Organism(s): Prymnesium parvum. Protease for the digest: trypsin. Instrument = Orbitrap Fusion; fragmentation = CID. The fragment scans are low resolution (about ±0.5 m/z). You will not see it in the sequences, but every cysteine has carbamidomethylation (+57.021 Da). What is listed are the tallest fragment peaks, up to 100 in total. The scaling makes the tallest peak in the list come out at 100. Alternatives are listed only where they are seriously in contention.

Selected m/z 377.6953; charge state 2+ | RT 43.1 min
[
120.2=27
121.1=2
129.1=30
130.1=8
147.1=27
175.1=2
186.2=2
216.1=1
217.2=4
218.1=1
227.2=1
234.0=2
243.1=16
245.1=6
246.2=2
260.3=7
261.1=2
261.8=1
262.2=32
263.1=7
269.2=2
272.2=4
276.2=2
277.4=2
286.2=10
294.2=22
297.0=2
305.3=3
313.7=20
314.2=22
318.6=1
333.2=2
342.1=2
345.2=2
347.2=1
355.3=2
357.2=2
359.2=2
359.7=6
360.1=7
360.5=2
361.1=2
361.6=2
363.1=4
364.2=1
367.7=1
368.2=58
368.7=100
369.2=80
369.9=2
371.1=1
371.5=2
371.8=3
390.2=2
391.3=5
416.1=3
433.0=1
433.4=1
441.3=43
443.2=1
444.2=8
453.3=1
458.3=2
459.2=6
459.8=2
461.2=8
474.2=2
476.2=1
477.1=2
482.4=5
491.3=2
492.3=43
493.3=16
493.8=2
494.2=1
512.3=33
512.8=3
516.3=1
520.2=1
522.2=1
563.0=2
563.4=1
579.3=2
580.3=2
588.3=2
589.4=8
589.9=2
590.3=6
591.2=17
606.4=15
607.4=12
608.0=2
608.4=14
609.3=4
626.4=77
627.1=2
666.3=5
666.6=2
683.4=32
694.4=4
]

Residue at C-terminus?
K, lysine.

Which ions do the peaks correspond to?
y1 147.1
y2 294.2
y3 441.3
y4 512.3
y5 626.4
y5 2+ 313.7
y6 683.4
b2 129.1
b3 243.1
b4 314.2
b5 461.2
b6 608.4
b5-NH3 444.2
b6-NH3 591.2
a4 286.2
parent-H2O 2+ 368.7
imm. F 120.2

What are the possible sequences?
* AGNAFFK 99%

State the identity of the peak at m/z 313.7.
You are looking at y5 2+ at m/z 313.7, which corresponds to the last 5 residues (NAFFK), charge 2+.

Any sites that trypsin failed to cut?
Missed cleavages: none.

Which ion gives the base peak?
At m/z 368.7 the ion is parent-H2O 2+, which denotes the whole peptide after loss of water.